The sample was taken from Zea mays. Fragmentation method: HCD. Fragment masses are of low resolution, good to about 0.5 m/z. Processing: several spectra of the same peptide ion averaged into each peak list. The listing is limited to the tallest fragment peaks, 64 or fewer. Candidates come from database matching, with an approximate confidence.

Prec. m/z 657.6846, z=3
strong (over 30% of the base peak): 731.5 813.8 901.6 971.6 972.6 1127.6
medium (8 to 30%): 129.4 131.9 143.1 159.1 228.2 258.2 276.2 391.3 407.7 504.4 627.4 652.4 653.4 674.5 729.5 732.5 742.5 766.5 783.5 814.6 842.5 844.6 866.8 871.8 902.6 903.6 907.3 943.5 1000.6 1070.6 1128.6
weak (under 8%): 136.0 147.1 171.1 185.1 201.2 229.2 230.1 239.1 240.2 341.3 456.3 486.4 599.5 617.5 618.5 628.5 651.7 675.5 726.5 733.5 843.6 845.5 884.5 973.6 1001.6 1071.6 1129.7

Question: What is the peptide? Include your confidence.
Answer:
#1 SAADIRDLEVGLGGLLDEK, high, 99%

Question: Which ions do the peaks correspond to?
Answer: y(7) 731.5; b(9) 971.6; y(9) 901.6; b(11) 1127.6; b(9) iso1 972.6; y(15)^2 813.8; y(7) iso1 732.5; y(17)^2 907.3; b(11) iso1 1128.6; y(3) 391.3; y(2) 276.2; y(9) iso1 902.6; b(2) 159.1; y(6) 674.5; y(4) 504.4; y(2)-H2O 258.2; y(8) 844.6; b(8) 842.5; y(16)^2 871.8; b(10) 1070.6; y(10) 1000.6; b(7) 729.5; y(1) 147.1; y(5) 617.5; b(8) iso1 843.6; y(6) iso1 675.5; b(3) 230.1; y(8) iso1 845.5; b(10) iso1 1071.6; y(9)-NH3 884.5; y(10) iso1 1001.6

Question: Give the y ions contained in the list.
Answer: y1, y2, y3, y4, y5, y6, y7, y8, y9, y10, y15, y16 and y17.

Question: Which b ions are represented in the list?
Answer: b2, b3, b7, b8, b9, b10 and b11.